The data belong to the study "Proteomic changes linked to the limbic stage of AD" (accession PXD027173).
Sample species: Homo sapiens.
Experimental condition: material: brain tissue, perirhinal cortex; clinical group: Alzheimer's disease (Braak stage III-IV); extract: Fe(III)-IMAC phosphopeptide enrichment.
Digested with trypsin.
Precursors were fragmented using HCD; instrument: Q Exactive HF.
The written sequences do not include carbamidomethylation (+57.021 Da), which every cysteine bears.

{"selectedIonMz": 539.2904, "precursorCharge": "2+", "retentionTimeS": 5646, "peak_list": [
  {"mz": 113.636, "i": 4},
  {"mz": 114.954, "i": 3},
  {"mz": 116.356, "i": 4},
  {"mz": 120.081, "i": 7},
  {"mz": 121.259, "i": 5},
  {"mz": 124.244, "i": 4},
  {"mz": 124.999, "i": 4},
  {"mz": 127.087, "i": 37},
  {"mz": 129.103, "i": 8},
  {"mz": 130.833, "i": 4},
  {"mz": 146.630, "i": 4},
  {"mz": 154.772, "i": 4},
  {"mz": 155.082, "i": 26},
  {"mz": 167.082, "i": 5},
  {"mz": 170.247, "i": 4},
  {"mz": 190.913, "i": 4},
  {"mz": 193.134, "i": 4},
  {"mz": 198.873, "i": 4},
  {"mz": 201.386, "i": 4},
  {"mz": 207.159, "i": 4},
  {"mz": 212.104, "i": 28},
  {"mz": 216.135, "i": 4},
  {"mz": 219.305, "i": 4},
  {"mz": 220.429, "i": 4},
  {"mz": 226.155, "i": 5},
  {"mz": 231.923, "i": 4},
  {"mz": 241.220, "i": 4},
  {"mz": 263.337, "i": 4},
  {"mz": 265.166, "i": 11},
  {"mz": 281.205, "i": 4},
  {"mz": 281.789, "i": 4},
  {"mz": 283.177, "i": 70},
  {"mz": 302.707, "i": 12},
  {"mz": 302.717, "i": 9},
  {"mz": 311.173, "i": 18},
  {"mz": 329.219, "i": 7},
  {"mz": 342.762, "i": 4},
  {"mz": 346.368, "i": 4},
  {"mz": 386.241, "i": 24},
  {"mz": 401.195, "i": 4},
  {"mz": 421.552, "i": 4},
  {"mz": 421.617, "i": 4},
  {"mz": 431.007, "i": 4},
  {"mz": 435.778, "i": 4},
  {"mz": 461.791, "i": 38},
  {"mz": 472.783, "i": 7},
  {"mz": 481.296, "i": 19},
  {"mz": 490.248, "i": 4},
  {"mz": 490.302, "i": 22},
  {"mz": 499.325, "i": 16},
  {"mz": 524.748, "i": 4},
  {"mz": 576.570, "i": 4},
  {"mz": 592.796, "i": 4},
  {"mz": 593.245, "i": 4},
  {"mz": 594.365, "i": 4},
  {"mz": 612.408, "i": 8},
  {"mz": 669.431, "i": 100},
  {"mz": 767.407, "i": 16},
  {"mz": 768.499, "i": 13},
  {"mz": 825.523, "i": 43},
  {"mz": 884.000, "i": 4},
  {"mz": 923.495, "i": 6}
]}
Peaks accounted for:
- 767.407: y7
- 923.495: y9 +GV
- 155.082: b2 +GP
- 212.104: b3 +G
- 311.173: b4 +V
- 594.365: b7 +GLL
- 129.103: y1-H2O
- 216.135: y2-H3PO4
- 329.219: y3-H3PO4
- 386.241: y4-H3PO4
- 499.325: y5-H3PO4
- 612.408: y6-H3PO4
- 669.431: y7-H3PO4
- 768.499: y8-H3PO4
- 825.523: y9-H3PO4
- 461.791: y10-H3PO4²⁺
- 127.087: a2
- 283.177: a4
- 490.302: precursor-H3PO4²⁺
Proposed sequence: GPGVGLLGIS(ph)K
Estimated probability: 99%
Molecular formula: C45H81N12O16P; Calculated mass: 1076.5631 Da; Mass error: +2.9 ppm; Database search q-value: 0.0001; Measured neutral mass: 1076.566 Da; Order not fixed by the main ion series: G1-P2, G5-L7, G8-K11